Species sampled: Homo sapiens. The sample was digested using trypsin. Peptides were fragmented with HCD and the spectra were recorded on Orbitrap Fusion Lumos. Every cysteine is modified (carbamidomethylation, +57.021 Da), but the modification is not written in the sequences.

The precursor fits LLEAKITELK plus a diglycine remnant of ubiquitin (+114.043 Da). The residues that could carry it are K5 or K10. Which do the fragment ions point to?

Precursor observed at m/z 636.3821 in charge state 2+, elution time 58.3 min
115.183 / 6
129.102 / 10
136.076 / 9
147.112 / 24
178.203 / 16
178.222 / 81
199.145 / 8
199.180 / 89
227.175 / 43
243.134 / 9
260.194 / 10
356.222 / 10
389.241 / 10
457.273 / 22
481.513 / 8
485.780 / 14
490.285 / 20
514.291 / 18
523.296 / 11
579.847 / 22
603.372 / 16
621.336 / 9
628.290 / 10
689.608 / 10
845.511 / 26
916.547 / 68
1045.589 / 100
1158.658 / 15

Looking at y1 at 147.112, y4 at 490.285 and y5 at 603.372, the match is with K5, not with K10. K5 is the modified position, so the peptide reads LLEAK[GG]ITELK.

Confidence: 99%
Fragment assignments: 147.112 y1, 260.194 y2, 389.241 y3, 490.285 y4, 603.372 y5, 845.511 y6, 916.547 y7, 1045.589 y8, 523.296 y8^2+, 1158.658 y9, 579.847 y9^2+, 227.175 b2, 356.222 b3, 129.102 y1-H2O, 514.291 y8-H2O^2+, 199.180 a2, 243.134 LE internal